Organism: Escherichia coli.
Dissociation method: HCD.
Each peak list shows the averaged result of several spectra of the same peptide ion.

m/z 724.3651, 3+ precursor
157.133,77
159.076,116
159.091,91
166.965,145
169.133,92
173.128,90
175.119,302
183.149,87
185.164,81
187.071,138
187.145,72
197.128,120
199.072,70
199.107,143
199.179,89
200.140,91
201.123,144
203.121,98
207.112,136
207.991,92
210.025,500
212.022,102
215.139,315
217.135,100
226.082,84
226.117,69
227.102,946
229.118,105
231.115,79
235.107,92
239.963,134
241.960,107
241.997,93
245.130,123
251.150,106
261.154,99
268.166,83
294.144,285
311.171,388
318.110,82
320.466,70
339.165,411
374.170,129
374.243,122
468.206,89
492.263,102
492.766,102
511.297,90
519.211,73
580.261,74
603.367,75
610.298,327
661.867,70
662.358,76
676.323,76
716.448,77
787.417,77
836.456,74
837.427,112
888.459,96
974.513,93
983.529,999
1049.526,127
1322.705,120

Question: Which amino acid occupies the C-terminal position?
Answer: Lysine [K].

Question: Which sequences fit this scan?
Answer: Q(pyro)NLESFFPEIPVEFHINK
ID confidence: very strong

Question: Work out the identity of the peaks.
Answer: [(983.529, "y8"), (339.165, "b3"), (311.171, "a3"), (610.298, "int(PVEFH)"), (374.170, "int(FPE)"), (374.243, "y3"), (1322.705, "y11"), (492.766, "y8^2+ M+1"), (492.263, "y8^2+"), (261.154, "y2"), (511.297, "y4"), (468.206, "b4"), (226.082, "b2"), (787.417, "y6"), (662.358, "y11^2+ M+1"), (661.867, "y11^2+")]

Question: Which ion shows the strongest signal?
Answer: The ion y8 gives the peak at m/z 983.529; it corresponds to the last 8 residues (PVEFHINK), charge 1+.

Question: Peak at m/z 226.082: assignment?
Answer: m/z 226.082 is b2: the first 2 residues (QN), charge 1+.